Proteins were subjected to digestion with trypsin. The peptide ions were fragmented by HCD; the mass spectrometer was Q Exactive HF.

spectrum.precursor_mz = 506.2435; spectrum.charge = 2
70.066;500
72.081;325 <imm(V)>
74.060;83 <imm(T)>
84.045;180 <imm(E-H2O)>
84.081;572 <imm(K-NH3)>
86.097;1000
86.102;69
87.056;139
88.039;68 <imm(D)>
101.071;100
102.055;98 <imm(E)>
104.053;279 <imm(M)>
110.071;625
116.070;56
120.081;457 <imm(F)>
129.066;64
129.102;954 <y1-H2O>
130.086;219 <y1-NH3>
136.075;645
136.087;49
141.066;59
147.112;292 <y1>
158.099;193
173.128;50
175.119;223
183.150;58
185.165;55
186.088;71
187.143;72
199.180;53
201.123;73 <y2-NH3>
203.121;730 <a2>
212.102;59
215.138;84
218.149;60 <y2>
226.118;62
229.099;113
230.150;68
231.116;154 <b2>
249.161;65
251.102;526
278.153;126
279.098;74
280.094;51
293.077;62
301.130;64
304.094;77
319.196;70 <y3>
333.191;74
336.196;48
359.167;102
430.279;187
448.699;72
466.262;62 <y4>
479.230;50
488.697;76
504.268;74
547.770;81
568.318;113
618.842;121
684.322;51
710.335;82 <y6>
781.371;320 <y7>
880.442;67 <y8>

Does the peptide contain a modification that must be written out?
No, there is none to report.

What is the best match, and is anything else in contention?
MVADEFTAK
Confidence: 0.99